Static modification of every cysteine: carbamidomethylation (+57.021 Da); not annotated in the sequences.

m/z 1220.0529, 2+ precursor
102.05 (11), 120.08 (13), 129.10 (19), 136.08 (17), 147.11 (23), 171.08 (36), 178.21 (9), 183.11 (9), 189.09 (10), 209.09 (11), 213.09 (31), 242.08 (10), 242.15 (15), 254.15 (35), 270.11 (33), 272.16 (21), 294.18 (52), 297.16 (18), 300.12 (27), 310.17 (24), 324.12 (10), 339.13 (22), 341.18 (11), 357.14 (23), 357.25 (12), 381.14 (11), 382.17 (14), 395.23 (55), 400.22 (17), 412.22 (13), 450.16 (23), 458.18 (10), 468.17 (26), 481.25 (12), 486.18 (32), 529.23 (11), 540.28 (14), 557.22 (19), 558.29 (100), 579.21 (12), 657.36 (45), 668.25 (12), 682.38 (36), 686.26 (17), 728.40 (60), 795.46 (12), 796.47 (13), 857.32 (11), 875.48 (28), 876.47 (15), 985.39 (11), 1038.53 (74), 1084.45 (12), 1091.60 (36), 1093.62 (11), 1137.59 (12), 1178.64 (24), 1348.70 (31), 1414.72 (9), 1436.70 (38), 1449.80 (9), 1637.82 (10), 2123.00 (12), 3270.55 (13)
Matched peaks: 147.11 (y1); 294.18 (y2); 395.23 (y3); 558.29 (y4); 657.36 (y5); 728.40 (y6); 1038.53 (y8); 1137.59 (y9); 1436.70 (y12); 189.09 (b2); 129.10 (y1-18); 540.28 (y4-18); 171.08 (b2-18); 300.12 (b3-18); 213.09 (int. PD); 270.11 (int. PDG); 357.14 (int. PDGS); 382.17 (int. YFA); 481.25 (int. VYFA); 486.18 (int. PDGSE); 557.22 (int. PDGSEA); 102.05 (E immonium); 120.08 (F immonium); 136.08 (Y immonium)
Possible sequences:
- STEPDGSEAEGNQVYFAVYTFK: secure, 99%
Molecular formula: C109H155N25O39 | Theoretical neutral mass: 2438.0914 Da | Backbone bonds with an ion: 10 of 21 | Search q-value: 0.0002 | Measured neutral mass: 2438.091 Da | Residues the ladder does not order: S1-T2, E3-E10, G11-Q13, Y15-F16
Probable co-eluting peptide: ISALQSAGVVVSM(+15.99)SPAQLGTTIYK [z=2] - 272.16 (b3); 310.17 (y2); 682.38 (y6); 795.46 (y7); 1091.60 (y10); 1178.64 (y11)

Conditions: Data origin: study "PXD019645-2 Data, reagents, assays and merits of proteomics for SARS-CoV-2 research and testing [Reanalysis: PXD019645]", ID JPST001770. Digestion of the proteins employed trypsin. Run on Orbitrap Fusion Lumos.